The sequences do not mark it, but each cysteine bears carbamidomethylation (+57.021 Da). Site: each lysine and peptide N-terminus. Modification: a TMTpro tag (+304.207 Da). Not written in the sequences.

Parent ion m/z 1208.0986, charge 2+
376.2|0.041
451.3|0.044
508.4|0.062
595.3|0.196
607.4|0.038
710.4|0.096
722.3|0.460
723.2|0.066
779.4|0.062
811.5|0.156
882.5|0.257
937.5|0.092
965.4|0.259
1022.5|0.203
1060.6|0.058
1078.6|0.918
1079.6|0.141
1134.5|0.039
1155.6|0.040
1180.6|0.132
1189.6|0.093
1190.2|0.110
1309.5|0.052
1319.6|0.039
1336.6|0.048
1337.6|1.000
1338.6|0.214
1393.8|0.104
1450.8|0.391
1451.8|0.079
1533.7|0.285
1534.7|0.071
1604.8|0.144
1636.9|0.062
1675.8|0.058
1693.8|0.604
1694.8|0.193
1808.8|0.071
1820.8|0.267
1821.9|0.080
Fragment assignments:
1337.6 b9+
1078.6 y8+
1693.8 y13+
722.3 b4+
1450.8 y11+
1533.7 b11+
1820.8 b14+
965.4 b6+
882.5 y6+
1338.6 b9+ 13C
1022.5 b7+
595.3 y3+
1694.8 y13+ 13C
811.5 y5+
1604.8 b12+
1079.6 y8+ 13C
1180.6 a8+
1393.8 y10+
710.4 y4+
1189.6 y9-H2O+
937.5 a6+
1821.9 b14+ 13C
1451.8 y11+ 13C
1808.8 y14+
1534.7 b11+ 13C
723.2 b4+ 13C
508.4 y2+
779.4 b5+
1636.9 y12+
1060.6 y8-H2O+
1675.8 y13-H2O+
1309.5 a9+
451.3 y1+
376.2 b1+
1319.6 b9-H2O+
607.4 b3+
Matches:
1. ACADGWGWEPVATDSGK (99%)
Error: +0.2 ppm | Intensity explained: 97% | Backbone bonds with an ion: 13 of 16 | Species: Streptomyces formicae | Precursor neutral mass: 2414.183 Da

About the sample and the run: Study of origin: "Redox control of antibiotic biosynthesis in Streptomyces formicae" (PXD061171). Sampled organism(s): Streptomyces formicae. The sample: material: whole-cell biomass; medium: SFM agar; time: 5 days growth. Protein digestion was performed with trypsin. Data were collected with CID fragmentation on Orbitrap Eclipse. MS2 resolution: low (0.5 m/z tolerance).